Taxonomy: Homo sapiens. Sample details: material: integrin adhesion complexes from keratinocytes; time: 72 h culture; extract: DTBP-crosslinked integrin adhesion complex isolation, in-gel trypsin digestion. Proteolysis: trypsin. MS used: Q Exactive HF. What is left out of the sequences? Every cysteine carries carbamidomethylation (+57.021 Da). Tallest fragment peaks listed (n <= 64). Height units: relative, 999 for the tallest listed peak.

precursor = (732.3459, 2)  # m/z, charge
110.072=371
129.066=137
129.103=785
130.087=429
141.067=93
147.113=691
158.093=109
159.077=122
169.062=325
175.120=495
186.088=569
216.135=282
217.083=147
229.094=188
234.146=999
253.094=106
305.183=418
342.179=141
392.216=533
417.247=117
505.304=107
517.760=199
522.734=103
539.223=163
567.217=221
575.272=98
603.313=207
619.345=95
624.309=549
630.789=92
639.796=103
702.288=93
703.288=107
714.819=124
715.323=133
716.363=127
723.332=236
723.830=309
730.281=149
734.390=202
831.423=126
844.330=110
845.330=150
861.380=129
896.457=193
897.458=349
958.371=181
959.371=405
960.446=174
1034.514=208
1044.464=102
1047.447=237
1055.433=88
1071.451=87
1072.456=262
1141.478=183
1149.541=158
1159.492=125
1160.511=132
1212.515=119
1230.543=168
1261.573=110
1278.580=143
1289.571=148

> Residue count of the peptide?
It has 12 residues.

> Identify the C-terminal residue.
The residue is arginine (R).

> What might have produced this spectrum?
SEMREVEGELER (prob. 99%)

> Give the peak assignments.
y1: 175.12
y3: 417.25
y5: 603.31
y7: 831.42
y10++: 624.31
b2: 217.08
b7: 861.38
b9: 1047.45
b11: 1289.57
y1-NH3: 158.09
y6-NH3: 715.32
a11: 1261.57
precursor-NH3++: 723.83

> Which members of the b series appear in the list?
b2, b7, b9 and b11.

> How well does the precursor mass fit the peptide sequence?
+3.4 ppm, based on a calculated m/z of 732.3434.